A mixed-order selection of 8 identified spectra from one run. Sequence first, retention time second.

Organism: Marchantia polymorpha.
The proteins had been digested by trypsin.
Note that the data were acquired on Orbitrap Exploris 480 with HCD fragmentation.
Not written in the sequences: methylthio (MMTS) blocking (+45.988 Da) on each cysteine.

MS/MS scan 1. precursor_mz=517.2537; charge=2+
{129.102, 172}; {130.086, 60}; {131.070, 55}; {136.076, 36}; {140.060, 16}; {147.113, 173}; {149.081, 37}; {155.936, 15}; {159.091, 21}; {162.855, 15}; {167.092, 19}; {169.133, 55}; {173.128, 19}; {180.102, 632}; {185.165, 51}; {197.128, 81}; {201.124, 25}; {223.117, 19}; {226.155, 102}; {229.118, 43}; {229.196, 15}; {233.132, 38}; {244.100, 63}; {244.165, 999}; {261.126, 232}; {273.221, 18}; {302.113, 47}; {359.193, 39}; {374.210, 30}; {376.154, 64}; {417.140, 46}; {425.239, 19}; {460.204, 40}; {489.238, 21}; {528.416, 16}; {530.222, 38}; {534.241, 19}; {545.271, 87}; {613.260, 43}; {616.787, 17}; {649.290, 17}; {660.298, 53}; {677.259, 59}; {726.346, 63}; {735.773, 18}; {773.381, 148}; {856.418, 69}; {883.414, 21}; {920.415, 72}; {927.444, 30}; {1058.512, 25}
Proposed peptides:
1) IM(+15.99)LDWDPK [99%]
Peak assignments: 129.102 -> y1-H2O; 130.086 -> y1-NH3; 147.113 -> y1; 159.091 -> imm(W); 197.128 -> b2-CH4SO; 201.124 -> LD-CO internal; 226.155 -> y2-H2O; 229.118 -> LD internal; 233.132 -> a2; 244.165 -> y2; 261.126 -> b2; 302.113 -> DW internal; 359.193 -> y3; 374.210 -> b3; 376.154 -> M(+15.99)LD internal; 417.140 -> DWD internal; 425.239 -> b4-CH4SO; 489.238 -> b4; 530.222 -> LDWD internal; 545.271 -> y4; 660.298 -> y5; 726.346 -> b6-CH4SO; 773.381 -> y6; 856.418 -> y7-CH4SO; 920.415 -> y7
Recorded at 78.2 min

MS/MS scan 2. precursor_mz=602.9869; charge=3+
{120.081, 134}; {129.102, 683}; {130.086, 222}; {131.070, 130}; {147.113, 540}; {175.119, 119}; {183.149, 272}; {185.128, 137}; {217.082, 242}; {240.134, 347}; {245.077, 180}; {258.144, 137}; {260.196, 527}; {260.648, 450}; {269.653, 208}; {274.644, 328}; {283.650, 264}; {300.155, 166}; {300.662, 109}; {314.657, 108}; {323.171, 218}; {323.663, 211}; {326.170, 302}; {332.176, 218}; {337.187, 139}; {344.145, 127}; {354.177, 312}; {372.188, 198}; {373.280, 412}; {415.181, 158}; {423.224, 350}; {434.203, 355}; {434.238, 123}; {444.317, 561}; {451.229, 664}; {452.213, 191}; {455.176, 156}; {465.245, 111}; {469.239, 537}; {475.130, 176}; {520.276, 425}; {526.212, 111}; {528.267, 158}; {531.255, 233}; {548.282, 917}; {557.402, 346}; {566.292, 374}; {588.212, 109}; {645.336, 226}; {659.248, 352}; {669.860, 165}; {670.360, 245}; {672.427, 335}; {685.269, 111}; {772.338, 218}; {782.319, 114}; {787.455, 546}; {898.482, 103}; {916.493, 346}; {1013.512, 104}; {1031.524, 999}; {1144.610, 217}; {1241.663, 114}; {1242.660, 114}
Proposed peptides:
1) EKNPPPLDEDDIALLK [99%]
Peak assignments: 129.102 -> y1-H2O; 130.086 -> y1-NH3; 147.113 -> y1; 185.128 -> IA internal; 217.082 -> DE-CO internal; 240.134 -> b2-H2O; 245.077 -> DE internal; 258.144 -> b2; 260.196 -> y2; 274.644 -> b5-H2O^2; 283.650 -> b5^2; 300.155 -> DIA internal; 323.171 -> b6-H2O^2; 323.663 -> b6-NH3^2; 326.170 -> PLD internal; 332.176 -> b6^2; 344.145 -> DDI internal; 354.177 -> b3-H2O; 372.188 -> b3; 373.280 -> y3; 415.181 -> DDIA internal; 423.224 -> PPLD internal; 444.317 -> y4; 451.229 -> b4-H2O; 452.213 -> b4-NH3; 469.239 -> b4; 475.130 -> DEDD internal; 520.276 -> PPPLD internal; 548.282 -> b5-H2O; 557.402 -> y5; 566.292 -> b5; 645.336 -> b6-H2O; 669.860 -> y12^2; 670.360 -> y12^2 M+1; 672.427 -> y6; 685.269 -> PLDEDD internal; 787.455 -> y7; 898.482 -> y8-H2O; 916.493 -> y8; 1013.512 -> y9-H2O; 1031.524 -> y9; 1144.610 -> y10; 1241.663 -> y11; 1242.660 -> y11 M+1
Recorded at 81.3 min

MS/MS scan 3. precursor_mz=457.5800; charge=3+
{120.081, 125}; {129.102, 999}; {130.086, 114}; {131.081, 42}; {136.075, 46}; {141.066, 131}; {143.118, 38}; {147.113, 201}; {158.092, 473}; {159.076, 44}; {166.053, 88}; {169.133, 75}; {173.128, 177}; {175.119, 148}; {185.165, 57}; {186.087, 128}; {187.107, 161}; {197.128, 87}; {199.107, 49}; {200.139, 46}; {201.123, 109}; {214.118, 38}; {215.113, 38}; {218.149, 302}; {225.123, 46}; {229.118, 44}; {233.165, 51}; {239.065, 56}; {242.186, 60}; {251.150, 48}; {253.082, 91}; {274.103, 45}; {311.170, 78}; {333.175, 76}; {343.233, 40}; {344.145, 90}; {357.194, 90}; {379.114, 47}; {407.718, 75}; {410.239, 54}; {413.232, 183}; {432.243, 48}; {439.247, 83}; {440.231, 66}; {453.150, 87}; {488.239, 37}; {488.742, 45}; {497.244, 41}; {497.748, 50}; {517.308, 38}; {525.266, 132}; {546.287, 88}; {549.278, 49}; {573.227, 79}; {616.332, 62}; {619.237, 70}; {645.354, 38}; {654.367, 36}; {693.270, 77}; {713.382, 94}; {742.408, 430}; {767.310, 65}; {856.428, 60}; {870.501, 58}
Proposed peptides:
1) NASDLKPVNVDAK [99%]
Peak assignments: 129.102 -> y1-H2O; 130.086 -> y1-NH3; 147.113 -> y1; 158.092 -> a2; 186.087 -> b2; 200.139 -> y2-H2O; 201.123 -> y2-NH3; 218.149 -> y2; 274.103 -> ASD internal; 311.170 -> PVN internal; 333.175 -> y3; 410.239 -> PVNV internal; 432.243 -> y4; 525.266 -> PVNVD internal; 546.287 -> y5; 645.354 -> y6; 742.408 -> y7; 870.501 -> y8
Recorded at 37.0 min

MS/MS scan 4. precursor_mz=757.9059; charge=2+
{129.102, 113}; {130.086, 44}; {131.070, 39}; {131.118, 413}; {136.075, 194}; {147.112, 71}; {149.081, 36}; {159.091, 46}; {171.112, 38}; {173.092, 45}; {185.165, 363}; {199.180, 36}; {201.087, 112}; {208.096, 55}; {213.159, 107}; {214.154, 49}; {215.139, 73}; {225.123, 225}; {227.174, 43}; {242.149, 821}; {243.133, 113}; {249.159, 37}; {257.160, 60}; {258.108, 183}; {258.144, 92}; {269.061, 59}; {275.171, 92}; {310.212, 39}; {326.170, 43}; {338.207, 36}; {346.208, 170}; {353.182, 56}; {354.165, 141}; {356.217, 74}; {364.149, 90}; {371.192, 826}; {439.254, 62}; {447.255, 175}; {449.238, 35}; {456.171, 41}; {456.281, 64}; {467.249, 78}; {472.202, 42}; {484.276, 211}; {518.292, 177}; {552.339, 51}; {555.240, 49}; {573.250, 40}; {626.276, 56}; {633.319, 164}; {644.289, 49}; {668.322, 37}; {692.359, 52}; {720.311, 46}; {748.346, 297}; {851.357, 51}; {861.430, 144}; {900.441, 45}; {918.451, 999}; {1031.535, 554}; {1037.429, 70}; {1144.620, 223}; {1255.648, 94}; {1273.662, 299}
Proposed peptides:
1) LQELLGIDDATAQK [99%]
Peak assignments: 129.102 -> y1-H2O; 130.086 -> y1-NH3; 147.112 -> y1; 171.112 -> LG internal; 173.092 -> AT internal; 199.180 -> LL-CO internal; 214.154 -> a2; 215.139 -> EL-CO internal; 225.123 -> b2-NH3; 227.174 -> LL internal; 242.149 -> b2; 243.133 -> EL internal; 257.160 -> y2-H2O; 258.108 -> QE internal; 258.144 -> y2-NH3; 275.171 -> y2; 338.207 -> ELL-H2O internal; 346.208 -> y3; 353.182 -> b3-H2O; 354.165 -> b3-NH3; 356.217 -> ELL internal; 371.192 -> b3; 447.255 -> y4; 456.281 -> a4; 467.249 -> b4-NH3; 484.276 -> b4; 518.292 -> y5; 633.319 -> y6; 692.359 -> y13-H2O^2; 748.346 -> y7; 861.430 -> y8; 900.441 -> y9-H2O; 918.451 -> y9; 1031.535 -> y10; 1144.620 -> y11; 1255.648 -> y12-H2O; 1273.662 -> y12
Recorded at 78.9 min

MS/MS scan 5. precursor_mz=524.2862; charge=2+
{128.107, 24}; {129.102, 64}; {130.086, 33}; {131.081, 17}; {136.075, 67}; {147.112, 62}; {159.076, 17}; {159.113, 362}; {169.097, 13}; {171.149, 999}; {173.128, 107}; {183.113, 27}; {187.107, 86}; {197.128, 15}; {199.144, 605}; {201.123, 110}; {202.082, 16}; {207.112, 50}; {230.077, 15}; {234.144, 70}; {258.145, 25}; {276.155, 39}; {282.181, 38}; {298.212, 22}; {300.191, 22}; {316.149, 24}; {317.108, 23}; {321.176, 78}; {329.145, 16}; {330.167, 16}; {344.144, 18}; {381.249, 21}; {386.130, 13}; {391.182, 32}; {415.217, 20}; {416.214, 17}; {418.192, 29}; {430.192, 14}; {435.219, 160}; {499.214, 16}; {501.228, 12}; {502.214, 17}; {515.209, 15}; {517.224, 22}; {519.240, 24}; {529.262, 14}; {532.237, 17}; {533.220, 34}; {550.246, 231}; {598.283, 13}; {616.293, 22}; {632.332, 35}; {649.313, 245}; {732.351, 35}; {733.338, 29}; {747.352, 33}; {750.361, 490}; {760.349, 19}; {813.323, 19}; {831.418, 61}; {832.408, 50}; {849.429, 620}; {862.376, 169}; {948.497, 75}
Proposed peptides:
1) VVVTVDNSSK [99%]
Peak assignments: 129.102 -> y1-H2O; 130.086 -> y1-NH3; 147.112 -> y1; 171.149 -> a2; 173.128 -> VT-CO internal; 183.113 -> VT-H2O internal; 199.144 -> b2; 201.123 -> VT internal; 202.082 -> NS internal; 230.077 -> DN internal; 234.144 -> y2; 282.181 -> VVT-H2O internal; 298.212 -> b3; 300.191 -> VVT internal; 316.149 -> TVD internal; 317.108 -> DNS internal; 321.176 -> y3; 329.145 -> VDN internal; 381.249 -> b4-H2O; 415.217 -> VTVD internal; 416.214 -> y8-H2O^2; 418.192 -> y4-NH3; 430.192 -> TVDN internal; 435.219 -> y4; 532.237 -> y5-H2O; 533.220 -> y5-NH3; 550.246 -> y5; 649.313 -> y6; 732.351 -> y7-H2O; 733.338 -> y7-NH3; 750.361 -> y7; 831.418 -> y8-H2O; 832.408 -> y8-NH3; 849.429 -> y8; 948.497 -> y9
Recorded at 31.8 min

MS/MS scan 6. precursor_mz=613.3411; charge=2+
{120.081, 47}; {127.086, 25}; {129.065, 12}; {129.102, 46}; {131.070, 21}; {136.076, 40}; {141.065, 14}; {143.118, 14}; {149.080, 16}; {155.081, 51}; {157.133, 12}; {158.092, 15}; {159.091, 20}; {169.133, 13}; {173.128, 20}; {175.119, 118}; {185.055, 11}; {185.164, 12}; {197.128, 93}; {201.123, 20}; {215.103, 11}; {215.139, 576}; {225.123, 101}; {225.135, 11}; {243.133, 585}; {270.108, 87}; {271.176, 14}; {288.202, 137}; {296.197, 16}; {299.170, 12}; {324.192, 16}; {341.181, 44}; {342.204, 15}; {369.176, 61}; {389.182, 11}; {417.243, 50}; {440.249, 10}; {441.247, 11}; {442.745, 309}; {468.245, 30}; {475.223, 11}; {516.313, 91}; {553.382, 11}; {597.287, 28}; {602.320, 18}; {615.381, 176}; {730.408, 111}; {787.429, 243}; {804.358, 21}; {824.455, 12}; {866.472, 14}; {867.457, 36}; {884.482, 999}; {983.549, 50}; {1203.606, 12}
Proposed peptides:
1) ELVPGDVVELR [99%]
Peak assignments: 127.086 -> PG-CO internal; 155.081 -> PG internal; 158.092 -> y1-NH3; 169.133 -> VP-CO internal; 175.119 -> y1; 197.128 -> VP internal; 215.103 -> DV internal; 215.139 -> a2; 225.123 -> b2-H2O; 243.133 -> b2; 270.108 -> PGD internal; 271.176 -> y2-NH3; 288.202 -> y2; 324.192 -> b3-H2O; 342.204 -> b3; 369.176 -> VPGD internal; 417.243 -> y3; 442.745 -> y8^2; 468.245 -> PGDVV internal; 516.313 -> y4; 597.287 -> PGDVVE internal; 615.381 -> y5; 730.408 -> y6; 787.429 -> y7; 866.472 -> y8-H2O; 867.457 -> y8-NH3; 884.482 -> y8; 983.549 -> y9
Recorded at 84.6 min

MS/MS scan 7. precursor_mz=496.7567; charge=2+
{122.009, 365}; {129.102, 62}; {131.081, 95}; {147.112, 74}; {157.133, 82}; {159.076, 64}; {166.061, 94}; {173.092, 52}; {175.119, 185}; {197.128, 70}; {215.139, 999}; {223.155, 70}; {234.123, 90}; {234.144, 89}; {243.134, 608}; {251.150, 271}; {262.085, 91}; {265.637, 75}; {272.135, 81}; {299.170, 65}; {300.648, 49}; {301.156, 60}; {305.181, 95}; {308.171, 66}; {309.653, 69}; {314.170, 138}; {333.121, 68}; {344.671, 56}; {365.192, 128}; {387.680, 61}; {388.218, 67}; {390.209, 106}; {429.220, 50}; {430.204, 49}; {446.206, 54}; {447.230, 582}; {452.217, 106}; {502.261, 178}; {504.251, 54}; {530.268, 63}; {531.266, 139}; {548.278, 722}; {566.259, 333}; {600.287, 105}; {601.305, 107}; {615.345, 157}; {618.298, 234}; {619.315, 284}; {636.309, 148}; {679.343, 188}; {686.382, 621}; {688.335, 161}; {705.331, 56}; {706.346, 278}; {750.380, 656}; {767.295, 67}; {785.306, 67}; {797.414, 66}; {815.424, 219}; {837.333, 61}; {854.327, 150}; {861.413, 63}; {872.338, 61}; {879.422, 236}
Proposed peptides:
1) LEAINM(+15.99)ASK [99%]
Peak assignments: 129.102 -> y1-H2O; 147.112 -> y1; 215.139 -> a2; 234.144 -> y2; 243.134 -> b2; 299.170 -> AIN internal; 305.181 -> y3; 314.170 -> b3; 333.121 -> NM(+15.99)A internal; 388.218 -> y4-CH4SO; 446.206 -> AINM(+15.99) internal; 452.217 -> y4; 502.261 -> y5-CH4SO; 566.259 -> y5; 615.345 -> y6-CH4SO; 679.343 -> y6; 686.382 -> y7-CH4SO; 688.335 -> b6; 750.380 -> y7; 815.424 -> y8-CH4SO; 861.413 -> y8-H2O; 879.422 -> y8
Recorded at 30.7 min

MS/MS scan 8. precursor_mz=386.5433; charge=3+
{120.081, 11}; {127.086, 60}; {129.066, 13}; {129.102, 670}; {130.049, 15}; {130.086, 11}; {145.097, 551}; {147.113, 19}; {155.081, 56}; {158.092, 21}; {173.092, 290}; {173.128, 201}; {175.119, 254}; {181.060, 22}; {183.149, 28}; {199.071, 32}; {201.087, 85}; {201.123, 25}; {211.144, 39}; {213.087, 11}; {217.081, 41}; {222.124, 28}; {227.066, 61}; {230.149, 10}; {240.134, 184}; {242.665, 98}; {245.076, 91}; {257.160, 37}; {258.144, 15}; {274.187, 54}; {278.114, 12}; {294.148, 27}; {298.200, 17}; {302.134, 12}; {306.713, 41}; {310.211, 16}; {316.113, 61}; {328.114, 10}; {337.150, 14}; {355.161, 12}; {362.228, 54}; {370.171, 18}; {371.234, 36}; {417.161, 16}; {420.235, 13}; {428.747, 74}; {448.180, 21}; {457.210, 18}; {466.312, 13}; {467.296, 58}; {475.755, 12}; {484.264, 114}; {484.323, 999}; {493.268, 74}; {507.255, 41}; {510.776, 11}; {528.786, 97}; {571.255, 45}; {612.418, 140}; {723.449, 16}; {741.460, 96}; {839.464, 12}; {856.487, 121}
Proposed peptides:
1) TAEDEKPLVR [99%]
Peak assignments: 145.097 -> a2; 155.081 -> b2-H2O; 158.092 -> y1-NH3; 173.092 -> b2; 175.119 -> y1; 183.149 -> PL-CO internal; 201.087 -> AE internal; 211.144 -> PL internal; 217.081 -> ED-CO internal; 227.066 -> ED-H2O internal; 230.149 -> EK-CO internal; 240.134 -> EK-H2O internal; 242.665 -> y4^2; 245.076 -> ED internal; 257.160 -> y2-NH3; 258.144 -> EK internal; 274.187 -> y2; 298.200 -> y5-NH3^2; 302.134 -> b3; 306.713 -> y5^2; 310.211 -> PLV internal; 316.113 -> AED internal; 362.228 -> y6-H2O^2; 371.234 -> y6^2; 417.161 -> b4; 420.235 -> y7-NH3^2; 428.747 -> y7^2; 466.312 -> y4-H2O; 467.296 -> y4-NH3; 484.264 -> y8-H2O^2; 484.323 -> y4; 493.268 -> y8^2; 528.786 -> y9^2; 612.418 -> y5; 723.449 -> y6-H2O; 741.460 -> y6; 839.464 -> y7-NH3; 856.487 -> y7
Recorded at 25.6 min